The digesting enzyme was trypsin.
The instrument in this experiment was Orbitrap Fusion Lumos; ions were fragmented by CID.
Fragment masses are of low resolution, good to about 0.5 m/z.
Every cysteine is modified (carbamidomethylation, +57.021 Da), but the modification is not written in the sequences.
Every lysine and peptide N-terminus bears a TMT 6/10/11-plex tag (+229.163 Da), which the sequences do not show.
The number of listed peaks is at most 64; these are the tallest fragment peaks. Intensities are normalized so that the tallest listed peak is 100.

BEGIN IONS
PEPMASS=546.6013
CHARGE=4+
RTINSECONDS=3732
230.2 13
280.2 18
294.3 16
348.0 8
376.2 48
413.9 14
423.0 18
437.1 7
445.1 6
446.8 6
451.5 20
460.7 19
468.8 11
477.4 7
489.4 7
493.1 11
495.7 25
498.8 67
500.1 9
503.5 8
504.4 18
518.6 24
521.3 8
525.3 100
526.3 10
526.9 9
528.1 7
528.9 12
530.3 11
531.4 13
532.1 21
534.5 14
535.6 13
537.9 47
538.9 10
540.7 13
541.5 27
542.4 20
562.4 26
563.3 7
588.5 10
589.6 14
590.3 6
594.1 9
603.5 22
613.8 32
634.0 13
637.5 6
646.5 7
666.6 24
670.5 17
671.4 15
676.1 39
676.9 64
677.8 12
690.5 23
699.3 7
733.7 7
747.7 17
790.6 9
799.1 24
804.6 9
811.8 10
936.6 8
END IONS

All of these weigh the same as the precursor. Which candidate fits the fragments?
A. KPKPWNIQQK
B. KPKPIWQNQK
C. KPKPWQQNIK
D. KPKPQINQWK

KPKPQINQWK (D).

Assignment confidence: 98%
Annotation: b1 2+ (294.3) | y1 (376.2) | b7 3+ (498.8) | b3 2+ (521.3) | y2 (562.4) | y2 iso1 (563.3) | b5 2+ (634.0) | b2-H2O (666.6) | y3 or b6 2+ (690.5) | b7 2+ (747.7) | y9 2+ (799.1) | y4 (804.6) | b8 2+ (811.8)